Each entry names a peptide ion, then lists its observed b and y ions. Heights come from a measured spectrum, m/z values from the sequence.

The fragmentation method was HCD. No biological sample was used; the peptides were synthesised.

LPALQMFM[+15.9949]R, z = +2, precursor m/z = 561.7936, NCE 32
175.119 | 57 "y1";
211.144 | 56 "b2";
282.181 | 55 "b3";
322.154 | 4 "y2";
395.265 | 6 "b4";
421.207 | 2 "y6²⁺";
469.223 | 8 "y3";
505.252 | 100 "y8²⁺";
523.324 | 2 "b5";
600.263 | 37 "y4";
728.322 | 42 "y5";
841.406 | 41 "y6";
912.443 | 32 "y7";
1009.496 | 12 "y8"

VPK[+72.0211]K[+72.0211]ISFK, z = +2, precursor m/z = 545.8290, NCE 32
147.113 | 12 "y1";
197.128 | 4 "b2";
294.181 | 4 "y2";
299.184 | 1 "b4²⁺";
381.213 | 6 "y3";
397.245 | 4 "b3";
447.768 | 1 "y6²⁺";
472.776 | 1 "b7²⁺";
494.297 | 3 "y4";
496.295 | 100 "y7²⁺";
597.361 | 3 "b4";
694.413 | 8 "y5";
710.445 | 2 "b5";
797.477 | 1 "b6";
894.529 | 10 "y6";
944.545 | 1 "b7";
991.582 | 12 "y7"

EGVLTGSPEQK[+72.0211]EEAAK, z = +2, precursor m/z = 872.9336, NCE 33
147.113 | 20 "y1";
187.071 | 54 "b2";
218.150 | 9 "y2";
286.140 | 69 "b3";
289.187 | 11 "y3";
399.224 | 7 "b4";
418.230 | 11 "y4";
500.271 | 4 "b5";
547.272 | 37 "y5";
551.275 | 35 "y9²⁺";
594.791 | 5 "y10²⁺";
747.388 | 20 "y6";
875.447 | 14 "y7";
1004.490 | 8 "y8";
1101.542 | 100 "y9";
1188.574 | 19 "y10";
1245.596 | 81 "y11";
1346.643 | 49 "y12";
1459.728 | 11 "y13"